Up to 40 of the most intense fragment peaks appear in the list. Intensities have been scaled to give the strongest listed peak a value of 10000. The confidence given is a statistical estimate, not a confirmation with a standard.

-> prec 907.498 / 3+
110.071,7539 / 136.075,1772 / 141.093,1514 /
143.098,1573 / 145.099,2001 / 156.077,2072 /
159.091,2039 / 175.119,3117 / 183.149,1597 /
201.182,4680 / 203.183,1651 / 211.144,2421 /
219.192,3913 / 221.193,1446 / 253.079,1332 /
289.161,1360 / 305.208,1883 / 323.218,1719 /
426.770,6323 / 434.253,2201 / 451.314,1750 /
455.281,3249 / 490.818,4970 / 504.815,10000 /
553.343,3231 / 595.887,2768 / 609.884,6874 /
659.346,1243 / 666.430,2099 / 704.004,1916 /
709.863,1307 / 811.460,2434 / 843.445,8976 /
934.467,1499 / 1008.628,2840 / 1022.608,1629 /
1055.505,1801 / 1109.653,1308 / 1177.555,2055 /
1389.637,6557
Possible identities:
1) (itraq8)-K(itraq8)DGVPLLPDNEFQIQENR (confidence 99%)
PTMs: an iTRAQ 8-plex tag on the N-terminus and an iTRAQ 8-plex tag on K1
Monoisotopic mass: 2719.4755 Da
Backbone bonds with an ion: 11 of 17
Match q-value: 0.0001
Organism: Penaeus vannamei
Residues the ladder does not order: K1-D2, P8-D9, N10-E11, F12-Q13, I14-E16
Interpreted peaks: 504.815 b(4)++, 609.884 b(6)++, 1389.637 y(11)+, 426.770 b(2)++, 455.281 b(3)++, 553.343 b(5)++, 175.119 y(1)+, 1008.628 b(4)+, 211.144 int(PL), 666.430 b(7)++, 1177.555 y(9)+, 183.149 int(PL-CO), 934.467 y(7)+, 289.161 y(2)+, 659.346 y(5)+

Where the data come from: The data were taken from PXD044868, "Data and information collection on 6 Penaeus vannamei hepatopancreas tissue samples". Source species: Penaeus vannamei. Experimental condition: material: hepatopancreas; treatment: white spot syndrome virus infection; time: 12 h post infection. Proteins were cut into peptides with trypsin. The data come from Q Exactive HF.